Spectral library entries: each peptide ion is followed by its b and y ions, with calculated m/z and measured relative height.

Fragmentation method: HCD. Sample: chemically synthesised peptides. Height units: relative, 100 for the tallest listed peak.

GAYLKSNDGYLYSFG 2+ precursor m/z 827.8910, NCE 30
• 223.108 100 = y2
• 292.129 45 = b3
• 310.140 33 = y3
• 405.213 15 = b4
• 453.719 6 = b9(2+)
• 473.203 15 = y4
• 533.308 10 = b5
• 535.251 12 = b10(2+)
• 586.287 6 = y5
• 591.793 4 = b11(2+)
• 620.340 8 = b6
• 716.841 5 = b13(2+)
• 734.383 5 = b7
• 849.410 15 = b8
• 906.432 36 = b9
• 1069.495 83 = b10
• 1182.579 56 = b11
• 1250.569 5 = y11
• 1345.642 13 = b12
• 1432.674 7 = b13

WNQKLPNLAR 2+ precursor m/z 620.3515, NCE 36
• 175.119 13 = y1
• 246.156 3 = y2
• 285.672 1 = y5(2+)
• 301.130 12 = b2
• 342.214 1 = y6(2+)
• 359.240 3 = y3
• 406.261 2 = y7(2+)
• 429.188 4 = b3
• 473.283 3 = y4
• 527.312 3 = y9(2+)
• 557.283 1 = b4
• 570.336 100 = y5
• 670.367 4 = b5
• 683.420 52 = y6
• 811.515 32 = y7
• 939.573 21 = y8
• 1053.616 7 = y9
• 1065.584 5 = b9

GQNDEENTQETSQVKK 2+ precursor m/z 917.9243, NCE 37
• 147.113 24 = y1
• 186.087 100 = b2
• 275.208 62 = y2
• 300.130 15 = b3
• 374.276 29 = y3
• 415.157 15 = b4
• 502.335 18 = y4
• 544.200 6 = b5
• 589.367 41 = y5
• 690.414 55 = y6
• 819.457 45 = y7
• 947.516 28 = y8
• 1048.563 44 = y9
• 1162.606 50 = y10
• 1291.649 28 = y11
• 1420.691 15 = y12
• 1535.718 8 = y13
• 1649.761 7 = y14

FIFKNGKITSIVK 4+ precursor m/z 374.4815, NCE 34
• 147.113 100 = y1
• 246.181 45 = y2
• 261.160 11 = b2
• 359.265 8 = y3
• 446.297 13 = y4
• 480.298 9 = y9(2+)
• 536.323 5 = b4
• 544.345 6 = y10(2+)
• 547.345 19 = y5
• 617.880 8 = y11(2+)
• 660.429 9 = y6
• 845.545 5 = y8
• 959.588 6 = y9

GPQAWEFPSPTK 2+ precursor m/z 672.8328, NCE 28
• 147.113 5 = y1
• 155.081 19 = b2
• 248.160 3 = y2
• 283.140 31 = b3
• 345.213 33 = y3
• 354.177 47 = b4
• 432.245 10 = y4
• 496.248 2 = y8(2+)
• 529.298 67 = y5
• 540.257 18 = b5
• 595.796 2 = y10(2+)
• 644.322 15 = y11(2+)
• 669.299 11 = b6
• 676.366 56 = y6
• 805.409 62 = y7
• 816.367 10 = b7
• 913.420 3 = b8
• 991.488 100 = y8
• 1000.452 5 = b9
• 1062.526 80 = y9
• 1190.584 20 = y10
• 1198.553 1 = b11

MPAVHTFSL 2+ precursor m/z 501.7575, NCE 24
• 132.102 14 = y1
• 219.134 30 = y2
• 229.101 8 = b2
• 300.138 4 = b3
• 319.160 2 = b6(2+)
• 366.202 3 = y3
• 387.711 1 = y7(2+)
• 392.694 7 = b7(2+)
• 399.206 2 = b4
• 436.237 100 = y8(2+)
• 467.250 3 = y4
• 536.265 5 = b5
• 604.309 6 = y5
• 637.313 7 = b6
• 703.377 3 = y6
• 774.414 24 = y7
• 784.381 18 = b7
• 871.467 90 = y8

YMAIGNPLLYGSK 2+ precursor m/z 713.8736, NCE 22
• 147.113 1 = y1
• 234.145 2 = y2
• 291.166 12 = y3
• 295.111 53 = b2
• 366.148 69 = b3
• 389.229 1 = y7(2+)
• 446.250 1 = y8(2+)
• 454.230 13 = y4
• 474.761 1 = y9(2+)
• 479.232 19 = b4
• 531.303 3 = y10(2+)
• 536.254 4 = b5
• 566.822 22 = y11(2+)
• 567.314 11 = y5
• 632.342 10 = y12(2+)
• 650.297 7 = b6
• 680.398 1 = y6
• 747.349 1 = b7
• 777.451 35 = y7
• 860.433 2 = b8
• 891.493 17 = y8
• 948.515 100 = y9
• 973.518 3 = b9
• 1061.599 38 = y10
• 1132.636 76 = y11
• 1136.581 3 = b10
• 1193.602 1 = b11
• 1263.677 3 = y12
• 1280.634 1 = b12